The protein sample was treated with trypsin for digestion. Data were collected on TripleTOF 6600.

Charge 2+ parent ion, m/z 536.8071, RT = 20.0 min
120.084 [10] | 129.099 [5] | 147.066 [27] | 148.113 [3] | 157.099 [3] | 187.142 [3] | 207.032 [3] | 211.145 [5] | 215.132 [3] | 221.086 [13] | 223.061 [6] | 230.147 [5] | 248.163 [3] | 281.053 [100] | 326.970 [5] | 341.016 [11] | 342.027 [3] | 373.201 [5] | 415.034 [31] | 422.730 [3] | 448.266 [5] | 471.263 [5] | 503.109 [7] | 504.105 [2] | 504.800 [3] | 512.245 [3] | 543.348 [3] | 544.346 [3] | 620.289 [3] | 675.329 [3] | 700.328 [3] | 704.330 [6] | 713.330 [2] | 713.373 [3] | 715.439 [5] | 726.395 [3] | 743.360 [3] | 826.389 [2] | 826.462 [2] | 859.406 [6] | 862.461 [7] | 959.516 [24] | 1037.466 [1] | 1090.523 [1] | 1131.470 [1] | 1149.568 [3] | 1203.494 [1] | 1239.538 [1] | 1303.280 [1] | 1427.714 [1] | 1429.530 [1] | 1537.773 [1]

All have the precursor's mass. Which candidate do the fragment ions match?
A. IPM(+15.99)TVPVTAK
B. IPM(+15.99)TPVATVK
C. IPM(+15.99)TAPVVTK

Candidate C: IPM(+15.99)TAPVVTK.

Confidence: 99%
Explained peaks: y9 959.516; y8 862.461; b2 211.145; y2-H2O 230.147; y9-H2O++ 471.263; y7 715.439; y2 248.163; y8-H2O++ 422.730; b5-H2O 512.245; y5 543.348; b7 726.395